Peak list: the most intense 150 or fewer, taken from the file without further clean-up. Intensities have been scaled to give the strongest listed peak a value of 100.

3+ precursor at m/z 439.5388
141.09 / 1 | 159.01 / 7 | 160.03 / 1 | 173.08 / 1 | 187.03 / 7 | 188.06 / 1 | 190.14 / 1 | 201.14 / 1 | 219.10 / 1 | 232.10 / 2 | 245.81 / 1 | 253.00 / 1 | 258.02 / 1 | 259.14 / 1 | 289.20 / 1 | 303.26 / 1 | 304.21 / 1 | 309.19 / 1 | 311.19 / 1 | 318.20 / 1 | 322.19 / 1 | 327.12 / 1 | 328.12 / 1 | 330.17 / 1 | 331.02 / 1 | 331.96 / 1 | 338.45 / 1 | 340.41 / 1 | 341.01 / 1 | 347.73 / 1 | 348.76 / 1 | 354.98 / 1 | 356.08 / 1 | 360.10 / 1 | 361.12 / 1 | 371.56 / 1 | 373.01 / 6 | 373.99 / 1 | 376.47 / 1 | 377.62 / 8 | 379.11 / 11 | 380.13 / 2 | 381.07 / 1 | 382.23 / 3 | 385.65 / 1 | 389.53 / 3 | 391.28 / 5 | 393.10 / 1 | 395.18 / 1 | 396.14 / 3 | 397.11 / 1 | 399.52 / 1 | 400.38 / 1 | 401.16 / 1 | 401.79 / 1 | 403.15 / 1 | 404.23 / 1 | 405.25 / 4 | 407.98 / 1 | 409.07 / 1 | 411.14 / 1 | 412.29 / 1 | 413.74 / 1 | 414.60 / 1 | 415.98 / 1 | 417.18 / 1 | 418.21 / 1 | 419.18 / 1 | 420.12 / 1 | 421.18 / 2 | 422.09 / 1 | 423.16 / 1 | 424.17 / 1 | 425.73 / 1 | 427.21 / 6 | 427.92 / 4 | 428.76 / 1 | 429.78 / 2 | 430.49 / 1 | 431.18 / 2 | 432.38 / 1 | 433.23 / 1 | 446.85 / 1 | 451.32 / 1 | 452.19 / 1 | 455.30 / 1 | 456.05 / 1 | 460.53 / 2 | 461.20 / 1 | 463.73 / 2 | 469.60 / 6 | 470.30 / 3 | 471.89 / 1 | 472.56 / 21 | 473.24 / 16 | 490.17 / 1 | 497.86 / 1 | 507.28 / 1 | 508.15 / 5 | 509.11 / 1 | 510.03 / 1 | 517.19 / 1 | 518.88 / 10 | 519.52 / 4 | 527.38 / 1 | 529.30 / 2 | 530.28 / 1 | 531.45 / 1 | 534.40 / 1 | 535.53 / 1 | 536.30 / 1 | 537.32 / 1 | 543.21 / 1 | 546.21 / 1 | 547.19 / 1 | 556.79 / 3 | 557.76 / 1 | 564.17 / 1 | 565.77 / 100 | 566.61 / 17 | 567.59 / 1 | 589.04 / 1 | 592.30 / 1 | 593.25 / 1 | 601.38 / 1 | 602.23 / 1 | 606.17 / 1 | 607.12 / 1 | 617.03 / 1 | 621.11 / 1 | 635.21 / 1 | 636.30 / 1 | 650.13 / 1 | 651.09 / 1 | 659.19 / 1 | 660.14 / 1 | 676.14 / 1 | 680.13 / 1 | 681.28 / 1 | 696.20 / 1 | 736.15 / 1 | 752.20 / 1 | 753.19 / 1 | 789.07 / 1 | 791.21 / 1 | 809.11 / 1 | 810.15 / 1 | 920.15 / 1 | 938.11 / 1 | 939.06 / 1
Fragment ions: 187.03 = b2, 373.01 = b3, 373.99 = b3 M+1, 377.62 = y9+++, 379.11 = y3, 380.13 = y3 M+1, 396.14 = b7-H2O++, 405.25 = b7++, 463.73 = y8-H2O++, 469.60 = b8++, 472.56 = y8++, 508.15 = y4, 509.11 = y4 M+1, 556.79 = y9-H2O++, 565.77 = y9++
Peptide: DAWAHDLEFGR (tentative, 50%); else DAWAHDIEFGR (tentative, 50%)
Observed mass: 1315.595 Da

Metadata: The sample derives from Ceratopteris richardii. The sample: run type: fraction series; material: frond extract; extract: native extract, size exclusion chromatography. The proteins were cleaved with trypsin. The measurements were made on Orbitrap Fusion. Fragment m/z values are accurate only to about 0.5.